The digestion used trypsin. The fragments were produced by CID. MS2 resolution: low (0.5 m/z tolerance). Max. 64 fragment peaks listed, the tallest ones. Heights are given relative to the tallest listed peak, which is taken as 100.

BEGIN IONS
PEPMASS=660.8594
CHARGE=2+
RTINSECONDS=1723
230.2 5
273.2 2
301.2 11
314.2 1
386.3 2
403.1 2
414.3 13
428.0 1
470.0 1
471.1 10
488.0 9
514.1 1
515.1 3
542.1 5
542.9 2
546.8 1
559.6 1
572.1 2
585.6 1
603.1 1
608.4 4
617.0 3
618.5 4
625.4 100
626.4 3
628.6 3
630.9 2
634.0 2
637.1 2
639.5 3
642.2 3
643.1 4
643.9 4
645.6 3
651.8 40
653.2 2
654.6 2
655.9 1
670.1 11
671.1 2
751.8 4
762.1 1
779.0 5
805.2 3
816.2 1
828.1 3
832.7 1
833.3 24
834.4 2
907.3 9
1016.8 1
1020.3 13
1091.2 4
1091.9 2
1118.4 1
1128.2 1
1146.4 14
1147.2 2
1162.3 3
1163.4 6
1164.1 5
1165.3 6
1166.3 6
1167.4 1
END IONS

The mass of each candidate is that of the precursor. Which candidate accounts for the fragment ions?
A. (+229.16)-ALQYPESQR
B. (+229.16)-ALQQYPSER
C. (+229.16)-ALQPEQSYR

Best fit: B
For the b and y ions, the match counts are 7 for A, 10 for B and 8 for C.

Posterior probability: 99%
Marked peaks:
301.2 b1
414.3 b2
471.1 y4-NH3
488.0 y4
542.1 b3
542.9 b3 13C
642.2 a4
651.8 precursor-H2O++
670.1 b4
671.1 b4 13C
779.0 y6
833.3 b5
834.4 b5 13C
907.3 y7
1020.3 y8
1146.4 b8